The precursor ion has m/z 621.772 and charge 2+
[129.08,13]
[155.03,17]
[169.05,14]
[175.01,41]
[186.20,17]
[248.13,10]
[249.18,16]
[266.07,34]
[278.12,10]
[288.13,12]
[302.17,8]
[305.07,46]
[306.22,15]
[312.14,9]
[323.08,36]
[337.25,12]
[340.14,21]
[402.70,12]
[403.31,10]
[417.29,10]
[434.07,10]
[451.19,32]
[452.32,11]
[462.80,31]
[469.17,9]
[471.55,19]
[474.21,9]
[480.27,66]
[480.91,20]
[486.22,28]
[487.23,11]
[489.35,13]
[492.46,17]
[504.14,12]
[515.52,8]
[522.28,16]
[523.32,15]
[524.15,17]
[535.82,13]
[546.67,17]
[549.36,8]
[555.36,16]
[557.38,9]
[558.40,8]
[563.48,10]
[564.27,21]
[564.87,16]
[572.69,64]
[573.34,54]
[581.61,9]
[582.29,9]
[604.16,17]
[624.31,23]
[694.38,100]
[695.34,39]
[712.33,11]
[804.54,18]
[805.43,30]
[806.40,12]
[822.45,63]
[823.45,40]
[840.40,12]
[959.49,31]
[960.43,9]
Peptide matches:
#1 GQHQAHS[Phospho]LER - almost certain
Chemical formula: C47H76N19O19P | Share of listed intensity explained: 51% | Backbone bonds with an ion: 6 of 9 | Source protein: Myelin proteolipid protein (Plp1, P60202) | Neutral mass: 1241.529 Da | Stretches of unproven order: G1-Q2, H6-S7, L8-E9
Peak annotations:
m/z 694.38: y6-H3PO4
m/z 480.27: y8-H3PO4++
m/z 572.69: prec-H3PO4++
m/z 822.45: y7-H3PO4
m/z 305.07: b3-H2O
m/z 175.01: y1
m/z 823.45: y7-H3PO4 13C
m/z 695.34: y6-H3PO4 13C
m/z 323.08: b3
m/z 451.19: b4
m/z 959.49: y8-H3PO4
m/z 486.22: y4-H3PO4
m/z 186.20: b2
m/z 522.28: b5
m/z 169.05: b2-NH3
m/z 504.14: b5-H2O
m/z 452.32: b4 13C
m/z 487.23: y4-H3PO4 13C
m/z 434.07: b4-NH3
m/z 417.29: y3
m/z 960.43: y8-H3PO4 13C

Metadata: Sample species: Mus musculus. Analysis was carried out on Orbitrap Fusion Lumos. Fragments were measured at unit resolution, so match them within 0.5 m/z.